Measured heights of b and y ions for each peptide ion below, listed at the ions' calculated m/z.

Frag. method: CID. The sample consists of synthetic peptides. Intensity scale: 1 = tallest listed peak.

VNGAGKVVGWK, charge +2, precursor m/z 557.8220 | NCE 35
    214.1186:0.100 (b2)
    271.1401:0.090 (b3)
    313.6847:0.030 (b7++)
    333.1921:0.060 (y2)
    342.1772:0.060 (b4)
    358.7263:0.020 (y6++)
    387.2371:0.030 (y7++)
    390.2136:0.270 (y3)
    391.7296:0.040 (b9++)
    399.1987:0.030 (b5)
    422.7556:0.030 (y8++)
    451.2664:0.560 (y9++)
    484.7693:0.050 (b10++)
    489.2820:0.170 (y4)
    508.2878:1.000 (y10++)
    527.2936:0.120 (b6)
    588.3504:0.200 (y5)
    626.3621:0.100 (b7)
    716.4454:0.080 (y6)
    725.4304:0.160 (b8)
    773.4669:0.470 (y7)
    782.4519:0.050 (b9)
    844.5040:0.110 (y8)
    901.5254:0.510 (y9)
    968.5312:0.230 (b10)
    1015.5684:0.030 (y10)

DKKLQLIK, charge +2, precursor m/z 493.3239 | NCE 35
    147.1128:0.030 (y1)
    244.1292:0.040 (b2)
    260.1969:0.030 (y2)
    363.7291:0.010 (b6++)
    371.7629:0.020 (y6++)
    372.2242:0.020 (b3)
    373.2809:0.030 (y3)
    420.2711:0.020 (b7++)
    435.8104:1.000 (y7++)
    485.3082:0.340 (b4)
    501.3395:0.030 (y4)
    613.3668:0.020 (b5)
    614.4236:0.220 (y5)
    726.4509:0.040 (b6)
    742.5186:0.310 (y6)
    839.5349:0.130 (b7)

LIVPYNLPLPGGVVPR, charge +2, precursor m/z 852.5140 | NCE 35
    272.1717:0.028 (y2)
    326.2438:0.028 (b3)
    371.2401:0.028 (y3)
    584.3515:0.028 (y6)
    681.4042:0.352 (y7)
    689.8957:0.873 (y13++)
    700.4028:0.042 (b6)
    739.4299:0.493 (y14++)
    794.4883:0.028 (y8)
    795.9719:0.028 (y15++)
    813.4869:0.225 (b7)
    891.5411:1.000 (y9)
    1004.6251:0.127 (y10)
    1023.6237:0.085 (b9)
    1118.6681:0.070 (y11)
    1281.7313:0.014 (y12)
    1333.7878:0.014 (b13)
    1378.7842:0.211 (y13)
    1432.8562:0.042 (b14)

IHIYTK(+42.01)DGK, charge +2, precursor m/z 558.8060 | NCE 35
    204.1343:0.060 (y2)
    251.1503:0.450 (b2)
    319.1612:0.020 (y3)
    364.2343:0.310 (b3)
    489.2668:0.030 (y4)
    502.2640:0.400 (y8++)
    527.2977:0.050 (b4)
    590.3144:0.060 (y5)
    628.3453:0.010 (b5)
    753.3777:0.480 (y6)
    798.4509:0.020 (b6)
    866.4618:1.000 (y7)
    913.4778:0.150 (b7)
    970.4993:0.020 (b8)

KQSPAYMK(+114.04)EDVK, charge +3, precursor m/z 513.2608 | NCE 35
    147.1128:0.020 (y1)
    246.1812:0.490 (y2)
    257.1608:0.040 (b2)
    338.1767:0.040 (b6++)
    344.1928:0.080 (b3)
    361.2082:0.070 (y3)
    366.6980:0.140 (y5++)
    403.6969:0.030 (b7++)
    432.2182:0.290 (y6++)
    490.2508:0.300 (y4)
    513.7499:0.010 (y7++)
    524.7659:0.080 (b8++)
    549.2684:0.010 (y8++)
    589.2872:0.050 (b9++)
    597.7948:0.070 (y9++)
    641.3108:0.080 (y10++)
    646.8006:1.000 (b10++)
    675.3461:0.460 (b6)
    696.3348:0.370 (b11++)
    705.3401:0.140 (y11++)
    732.3887:0.370 (y5)
    806.3865:0.140 (b7)
    863.4291:0.140 (y6)
    1026.4924:0.020 (y7)
    1048.5244:0.030 (b8)

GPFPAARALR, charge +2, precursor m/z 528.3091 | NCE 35
    155.0815:0.074 (b2)
    175.1190:0.323 (y1)
    288.2030:0.044 (y2)
    302.1499:0.162 (b3)
    359.2401:0.132 (y3)
    377.7378:1.000 (y7++)
    399.2027:0.029 (b4)
    441.2532:0.029 (b9++)
    451.2720:0.162 (y8++)
    470.2398:0.059 (b5)
    499.7983:0.147 (y9++)
    515.3412:0.044 (y4)
    541.2769:0.015 (b6)
    586.3784:0.044 (y5)
    657.4155:0.059 (y6)
    697.3780:0.088 (b7)
    754.4683:0.441 (y7)
    768.4152:0.074 (b8)
    881.4992:0.794 (b9)
    901.5366:0.074 (y8)

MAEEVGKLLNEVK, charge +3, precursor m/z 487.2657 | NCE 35
    203.0849:0.080 (b2)
    246.1812:0.070 (y2)
    332.1275:0.030 (b3)
    358.2211:0.010 (y6++)
    422.2686:0.010 (y7++)
    429.7231:0.010 (b8++)
    450.7793:0.090 (y8++)
    461.1701:0.030 (b4)
    500.3135:0.120 (y9++)
    543.2866:0.030 (b10++)
    560.2385:0.020 (b5)
    564.8348:0.160 (y10++)
    602.3508:0.030 (y5)
    607.8079:0.040 (b11++)
    629.3561:0.760 (y11++)
    664.8746:1.000 (y12++)
    715.4349:0.020 (y6)
    745.3549:0.010 (b7)
    843.5298:0.010 (y7)
    858.4390:0.010 (b8)
    900.5513:0.010 (y8)

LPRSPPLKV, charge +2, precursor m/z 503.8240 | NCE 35
    228.6627:0.020 (y4++)
    246.1812:0.120 (y2)
    276.1686:0.020 (b5++)
    324.6950:0.030 (b6++)
    367.2452:0.070 (b3)
    381.2371:0.040 (b7++)
    398.7556:0.030 (y7++)
    445.2845:0.470 (b8++)
    447.2820:0.100 (y8++)
    454.2773:0.470 (b4)
    456.3181:0.010 (y4)
    551.3300:0.020 (b5)
    553.3708:0.020 (y5)
    640.4028:0.020 (y6)
    648.3828:0.050 (b6)
    761.4669:1.000 (b7)
    796.5040:0.010 (y7)
    889.5618:0.020 (b8)

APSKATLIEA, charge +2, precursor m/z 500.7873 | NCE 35
    169.0972:0.020 (b2)
    219.0975:0.130 (y2)
    332.1816:0.060 (y3)
    384.2242:0.060 (b4)
    391.7422:0.080 (b8++)
    416.7424:0.010 (y8++)
    445.2657:0.040 (y4)
    455.2613:0.060 (b5)
    456.2635:1.000 (b9++)
    465.2687:0.220 (y9++)
    546.3134:0.020 (y5)
    556.3090:0.060 (b6)
    669.3930:0.130 (b7)
    745.4454:0.010 (y7)
    782.4771:0.660 (b8)
    832.4775:0.090 (y8)
    911.5197:0.020 (b9)

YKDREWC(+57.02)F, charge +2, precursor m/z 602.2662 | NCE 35
    292.1656:0.050 (b2)
    326.1169:0.110 (y2)
    346.6718:0.030 (b5++)
    407.1925:0.060 (b3)
    439.7114:0.020 (b6++)
    512.1962:0.070 (y3)
    519.7267:1.000 (b7++)
    563.2936:0.040 (b4)
    692.3362:0.120 (b5)
    797.3399:0.110 (y5)
    878.4155:0.220 (b6)
    912.3669:0.240 (y6)
    1038.4462:0.020 (b7)